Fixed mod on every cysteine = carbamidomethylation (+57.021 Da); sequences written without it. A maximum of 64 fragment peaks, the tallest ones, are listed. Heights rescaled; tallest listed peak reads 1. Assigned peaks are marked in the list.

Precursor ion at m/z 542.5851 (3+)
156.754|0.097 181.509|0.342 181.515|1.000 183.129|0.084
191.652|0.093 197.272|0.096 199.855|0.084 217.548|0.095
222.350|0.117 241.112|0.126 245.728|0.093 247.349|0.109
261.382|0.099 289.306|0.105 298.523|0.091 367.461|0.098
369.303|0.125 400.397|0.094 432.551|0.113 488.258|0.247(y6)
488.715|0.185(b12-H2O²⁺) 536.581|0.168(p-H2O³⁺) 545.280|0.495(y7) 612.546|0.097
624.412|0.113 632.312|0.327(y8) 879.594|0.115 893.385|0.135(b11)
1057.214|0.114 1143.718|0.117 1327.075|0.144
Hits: {"GGAQHGEGAGATSGGGAAGR": "low"}

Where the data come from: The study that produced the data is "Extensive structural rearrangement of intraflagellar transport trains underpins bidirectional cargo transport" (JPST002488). The material is from Chlamydomonas reinhardtii. Sample conditions: strain: CC-4422 (dhc1b-3, mt+); genotype: dhc1b-3 temperature-sensitive dynein-2 heavy chain mutant; material: cilia; treatment: 34 °C for 10 hours, in situ DSSO cross-linking; medium: Tris-acetate-phosphate (TAP); extract: DSSO cross-linked peptides, size exclusion chromatography fraction; fraction: SEC B12. Digestion protease: trypsin. The instrument used was Orbitrap Eclipse.